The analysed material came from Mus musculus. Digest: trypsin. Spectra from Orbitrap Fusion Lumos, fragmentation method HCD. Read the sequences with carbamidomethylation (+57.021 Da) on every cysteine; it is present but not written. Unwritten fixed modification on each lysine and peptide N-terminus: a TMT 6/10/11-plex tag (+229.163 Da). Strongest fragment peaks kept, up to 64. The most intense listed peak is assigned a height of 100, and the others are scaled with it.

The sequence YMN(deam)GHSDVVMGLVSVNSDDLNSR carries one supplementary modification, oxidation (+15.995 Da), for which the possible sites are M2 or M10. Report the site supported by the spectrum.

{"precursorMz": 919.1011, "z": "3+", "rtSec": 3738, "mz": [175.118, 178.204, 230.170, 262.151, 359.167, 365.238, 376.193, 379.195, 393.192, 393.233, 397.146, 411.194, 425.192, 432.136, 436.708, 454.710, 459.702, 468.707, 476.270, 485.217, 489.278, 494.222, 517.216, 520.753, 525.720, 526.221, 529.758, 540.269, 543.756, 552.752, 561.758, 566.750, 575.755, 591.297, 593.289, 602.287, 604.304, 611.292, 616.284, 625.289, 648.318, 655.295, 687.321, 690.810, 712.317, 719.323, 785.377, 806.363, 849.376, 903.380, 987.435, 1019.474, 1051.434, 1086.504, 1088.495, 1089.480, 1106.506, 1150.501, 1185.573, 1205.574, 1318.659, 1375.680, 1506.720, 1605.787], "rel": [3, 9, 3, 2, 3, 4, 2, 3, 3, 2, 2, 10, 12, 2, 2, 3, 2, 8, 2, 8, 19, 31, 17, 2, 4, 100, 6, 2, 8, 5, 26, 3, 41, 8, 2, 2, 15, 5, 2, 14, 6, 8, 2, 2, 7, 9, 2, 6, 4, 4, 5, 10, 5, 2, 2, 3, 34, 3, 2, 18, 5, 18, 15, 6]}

The signal assigned to b7++ at 526.221, b8++ at 575.755 and y14 at 1506.720 is compatible with M2 and not with M10. So it is M2: YM(ox)N(deam)GHSDVVMGLVSVNSDDLNSR.

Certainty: 99%
Matched peaks:
| m/z | ion |
|---|---|
| 175.12 | y1 |
| 230.17 | tag ion |
| 262.15 | y2 |
| 359.17 | y3-NH3 |
| 365.24 | a1 |
| 376.19 | y3 |
| 393.23 | b1 |
| 397.15 | internal-N(deam)GHS |
| 425.19 | b5++ |
| 432.14 | internal-NSDD |
| 459.70 | b6-H2O++ |
| 468.71 | b6++ |
| 476.27 | b2-CH4SO |
| 489.28 | y4 |
| 517.22 | b7-H2O++ |
| 526.22 | b7++ |
| 540.27 | b2 |
| 566.75 | b8-H2O++ |
| 575.76 | b8++ |
| 591.30 | b3-CH4SO |
| 604.30 | y5 |
| 616.28 | b9-H2O++ |
| 625.29 | b9++ |
| 648.32 | b4-CH4SO |
| 655.30 | b3 |
| 690.81 | b10++ |
| 712.32 | b4 |
| 785.38 | b5-CH4SO |
| 806.36 | y7 |
| 849.38 | b5 |
| 903.38 | y8-NH3 |
| 987.44 | b7-CH4SO |
| 1019.47 | y9 |
| 1051.43 | b7 |
| 1086.50 | b8-CH4SO |
| 1088.50 | y10-H2O |
| 1089.48 | y10-NH3 |
| 1106.51 | y10 |
| 1150.50 | b8 |
| 1185.57 | b9-CH4SO |
| 1205.57 | y11 |
| 1318.66 | y12 |
| 1375.68 | y13 |
| 1506.72 | y14 |
| 1605.79 | y15 |